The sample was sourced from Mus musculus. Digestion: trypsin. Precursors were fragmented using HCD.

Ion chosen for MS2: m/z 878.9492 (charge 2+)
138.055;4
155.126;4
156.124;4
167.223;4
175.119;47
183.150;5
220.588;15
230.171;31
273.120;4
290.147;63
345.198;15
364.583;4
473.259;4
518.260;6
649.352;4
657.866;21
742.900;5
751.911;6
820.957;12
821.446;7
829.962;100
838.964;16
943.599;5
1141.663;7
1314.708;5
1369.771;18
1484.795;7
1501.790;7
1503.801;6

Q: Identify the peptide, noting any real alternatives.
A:
- (tmt)-DQK(tmt)LS(ph)ELDDR (0.99)

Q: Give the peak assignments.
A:
y1: 175.12
tag ion: 230.17
y2-NH3: 273.12
y2: 290.15
b1: 345.20
b2: 473.26
y4: 518.26
y9-H3PO4^2+: 657.87
b9-H3PO4^2+: 742.90
precursor-H3PO4^2+: 829.96
b4: 943.60
b6-H3PO4: 1141.66
b8-H3PO4: 1369.77
b9-H3PO4: 1484.80

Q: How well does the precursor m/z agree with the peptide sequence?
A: m/z calculated: 878.9478. Resulting error: +1.6 ppm.

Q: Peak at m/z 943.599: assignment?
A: The ion observed at m/z 943.599 is b4. It represents the first 4 residues (DQKL), charge 1+.